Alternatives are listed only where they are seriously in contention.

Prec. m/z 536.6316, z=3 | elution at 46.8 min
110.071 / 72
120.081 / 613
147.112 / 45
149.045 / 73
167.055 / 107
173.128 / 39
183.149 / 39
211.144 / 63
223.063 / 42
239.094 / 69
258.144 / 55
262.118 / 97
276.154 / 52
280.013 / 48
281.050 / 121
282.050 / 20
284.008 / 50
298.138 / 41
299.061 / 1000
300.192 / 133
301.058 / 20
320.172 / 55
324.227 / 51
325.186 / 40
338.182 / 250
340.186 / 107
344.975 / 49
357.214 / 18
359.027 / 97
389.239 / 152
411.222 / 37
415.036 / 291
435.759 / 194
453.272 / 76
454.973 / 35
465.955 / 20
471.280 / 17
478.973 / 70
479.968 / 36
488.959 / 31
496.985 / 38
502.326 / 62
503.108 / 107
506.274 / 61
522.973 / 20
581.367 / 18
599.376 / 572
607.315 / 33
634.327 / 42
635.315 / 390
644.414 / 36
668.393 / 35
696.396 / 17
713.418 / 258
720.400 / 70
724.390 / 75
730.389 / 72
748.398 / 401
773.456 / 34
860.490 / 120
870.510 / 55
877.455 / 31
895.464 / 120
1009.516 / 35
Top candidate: SLHPAQ[Deamidated]IFNPLLEK (prob. 99%)
Modifications: deamidation on Q6
Elemental formula: C75H118N18O21
Calculated mass: 1606.8719 Da
Precursor mass error: +0.7 ppm
Cleavages seen: 10 of 13
Species: Homo sapiens
Neutral mass: 1606.873 Da
Annotation:
110.071 / 72 <imm H>
120.081 / 613 <imm F>
147.112 / 45 <y1>
149.045 / 73 <none>
167.055 / 107 <none>
173.128 / 39 <a2>
183.149 / 39 <internal PL-28>
211.144 / 63 <internal PL>
223.063 / 42 <none>
239.094 / 69 <none>
258.144 / 55 <y2-18>
262.118 / 97 <internal FN>
276.154 / 52 <y2>
280.013 / 48 <none>
281.050 / 121 <none>
282.050 / 20 <none>
284.008 / 50 <none>
298.138 / 41 <internal PAQ[Deamidated]>
299.061 / 1000 <none>
300.192 / 133 <y5^2>
301.058 / 20 <none>
320.172 / 55 <b3-18>
324.227 / 51 <internal PLL>
325.186 / 40 <internal NPL>
338.182 / 250 <b3>
340.186 / 107 <none>
344.975 / 49 <none>
357.214 / 18 <y6^2>
359.027 / 97 <none>
389.239 / 152 <y3>
411.222 / 37 <internal PAQ[Deamidated]I>
415.036 / 291 <none>
435.759 / 194 <none>
453.272 / 76 <internal PLLE>
454.973 / 35 <none>
465.955 / 20 <none>
471.280 / 17 <none>
478.973 / 70 <none>
479.968 / 36 <none>
488.959 / 31 <none>
496.985 / 38 <none>
502.326 / 62 <y4>
503.108 / 107 <none>
506.274 / 61 <b5>
522.973 / 20 <none>
581.367 / 18 <y5-18>
599.376 / 572 <y5>
607.315 / 33 <none>
634.327 / 42 <none>
635.315 / 390 <b6>
644.414 / 36 <none>
668.393 / 35 <none>
696.396 / 17 <y6-17>
713.418 / 258 <y6>
720.400 / 70 <a7>
724.390 / 75 <none>
730.389 / 72 <b7-18>
748.398 / 401 <b7>
773.456 / 34 <none>
860.490 / 120 <y7>
870.510 / 55 <none>
877.455 / 31 <b8-18>
895.464 / 120 <b8>
1009.516 / 35 <b9>

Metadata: Origin (species): Homo sapiens. Digestion: trypsin. Fragmentation type: HCD.